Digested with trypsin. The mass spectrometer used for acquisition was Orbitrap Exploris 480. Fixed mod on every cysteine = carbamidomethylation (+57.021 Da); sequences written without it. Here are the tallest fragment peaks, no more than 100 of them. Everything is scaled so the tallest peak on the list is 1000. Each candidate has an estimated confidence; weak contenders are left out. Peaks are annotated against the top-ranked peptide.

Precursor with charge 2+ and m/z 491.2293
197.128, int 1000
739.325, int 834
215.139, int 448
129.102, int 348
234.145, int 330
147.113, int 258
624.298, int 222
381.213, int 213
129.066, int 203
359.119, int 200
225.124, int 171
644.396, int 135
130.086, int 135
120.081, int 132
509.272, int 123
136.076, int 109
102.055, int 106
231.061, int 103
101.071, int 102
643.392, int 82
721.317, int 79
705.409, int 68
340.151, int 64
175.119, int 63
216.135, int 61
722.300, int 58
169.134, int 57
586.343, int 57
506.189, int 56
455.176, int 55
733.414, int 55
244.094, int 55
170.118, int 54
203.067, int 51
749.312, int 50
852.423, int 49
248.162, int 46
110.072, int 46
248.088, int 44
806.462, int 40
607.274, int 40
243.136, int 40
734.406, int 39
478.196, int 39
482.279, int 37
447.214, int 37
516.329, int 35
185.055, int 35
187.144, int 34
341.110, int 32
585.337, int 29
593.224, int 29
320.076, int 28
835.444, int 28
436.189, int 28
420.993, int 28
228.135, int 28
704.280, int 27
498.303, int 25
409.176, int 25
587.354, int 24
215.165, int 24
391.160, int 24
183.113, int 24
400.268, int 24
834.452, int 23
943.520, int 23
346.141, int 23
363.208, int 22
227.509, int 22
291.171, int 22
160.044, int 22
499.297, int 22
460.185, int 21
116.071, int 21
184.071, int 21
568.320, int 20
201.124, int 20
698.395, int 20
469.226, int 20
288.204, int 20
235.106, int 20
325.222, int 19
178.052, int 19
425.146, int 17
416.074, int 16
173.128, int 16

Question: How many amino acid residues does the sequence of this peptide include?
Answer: A total of 8 residues.

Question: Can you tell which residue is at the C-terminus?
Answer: Lysine, written K.

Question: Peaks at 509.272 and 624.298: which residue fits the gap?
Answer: Gap 115.026: aspartate (D), residue mass 115.027.

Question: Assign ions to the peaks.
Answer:
y1 +K	147.11
y2 +S	234.15
y3 +F	381.21
y4 +Q	509.27
y5 +D	624.30
y6 +D	739.33
b2 +EI	243.14
y1-H2O	129.10
y1-NH3	130.09
y2-H2O	216.14
y5-NH3	607.27
y6-H2O	721.32
y6-NH3	722.30
b2-H2O	225.12
b3-H2O	340.15
b4-H2O	455.18
a1	102.06
a2	215.14
internal DD-CO	203.07
internal DD	231.06
internal FS	235.11
internal DQ	244.09
internal DDQ	359.12
internal DQF	391.16
internal DQFS	478.20
internal DDQF	506.19
imm Q	101.07
imm F	120.08

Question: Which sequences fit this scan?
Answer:
* EIDDQFSK - confident, 99%

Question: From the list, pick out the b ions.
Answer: b2.

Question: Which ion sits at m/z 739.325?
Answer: m/z 739.325 is identified as y6, representing the last 6 residues (DDQFSK), charge 1+.

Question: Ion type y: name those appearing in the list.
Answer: y1, y2, y3, y4, y5 and y6.